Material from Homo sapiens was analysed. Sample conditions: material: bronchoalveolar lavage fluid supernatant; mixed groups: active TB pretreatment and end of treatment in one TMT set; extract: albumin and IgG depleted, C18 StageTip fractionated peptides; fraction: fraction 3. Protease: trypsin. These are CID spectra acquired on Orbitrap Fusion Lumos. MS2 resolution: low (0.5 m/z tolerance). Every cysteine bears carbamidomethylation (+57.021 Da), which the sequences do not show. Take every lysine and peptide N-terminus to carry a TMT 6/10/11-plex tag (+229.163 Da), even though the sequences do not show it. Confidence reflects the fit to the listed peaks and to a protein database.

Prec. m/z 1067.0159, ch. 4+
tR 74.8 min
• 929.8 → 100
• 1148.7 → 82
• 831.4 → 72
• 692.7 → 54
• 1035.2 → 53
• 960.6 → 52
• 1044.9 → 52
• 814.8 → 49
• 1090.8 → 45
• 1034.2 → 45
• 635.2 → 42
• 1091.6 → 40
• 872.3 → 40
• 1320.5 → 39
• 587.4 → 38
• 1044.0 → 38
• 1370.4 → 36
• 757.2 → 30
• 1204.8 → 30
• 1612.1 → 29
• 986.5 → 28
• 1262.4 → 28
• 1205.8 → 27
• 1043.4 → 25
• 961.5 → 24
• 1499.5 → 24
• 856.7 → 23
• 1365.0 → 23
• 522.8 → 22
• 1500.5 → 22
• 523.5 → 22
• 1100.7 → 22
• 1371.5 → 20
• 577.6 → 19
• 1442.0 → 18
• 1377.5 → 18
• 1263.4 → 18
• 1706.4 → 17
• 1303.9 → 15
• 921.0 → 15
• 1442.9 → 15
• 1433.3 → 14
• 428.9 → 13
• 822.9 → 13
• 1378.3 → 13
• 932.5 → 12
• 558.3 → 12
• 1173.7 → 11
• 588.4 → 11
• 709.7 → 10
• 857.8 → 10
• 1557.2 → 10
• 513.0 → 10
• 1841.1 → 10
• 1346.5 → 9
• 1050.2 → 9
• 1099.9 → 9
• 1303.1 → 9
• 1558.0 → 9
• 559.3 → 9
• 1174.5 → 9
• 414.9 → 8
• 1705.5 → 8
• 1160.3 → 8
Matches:
1. KPATPAEDDEDDDIDLFGSDNEEEDKEAAQLR, probability 0.99
Modified residues: only the fixed ones; Elemental formula: C171[13C]12H285N42[15N]3O71; Calculated monoisotopic mass: 4264.0388 Da; Bonds covered: 17 of 31; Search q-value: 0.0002; Residues the ladder does not order: P2-T4, P5-A6, G18-D20, N21-D25, K26-E27, A28-R32
Annotation:
558.3 → y5
1044.9 → y7
522.8 → y7(2+)
960.6 → y15(2+)
1034.2 → y16(2+)
1090.8 → y17(2+)
1204.8 → y19(2+)
1262.4 → y20(2+)
1377.5 → y22(2+)
1442.0 → y23(2+)
1499.5 → y24(2+)
1705.5 → y28(2+)
587.4 → b1
856.7 → b4
428.9 → b4(2+)
513.0 → b6(2+)
577.6 → b7(2+)
635.2 → b8(2+)
692.7 → b9(2+)
757.2 → b10(2+)
814.8 → b11(2+)
872.3 → b12(2+)
929.8 → b13(2+)
986.5 → b14(2+)
1043.4 → b15(2+)
1099.9 → b16(2+)
1173.7 → b17(2+)
1303.1 → b20(2+)
588.4 → b1 isotope
857.8 → b4 isotope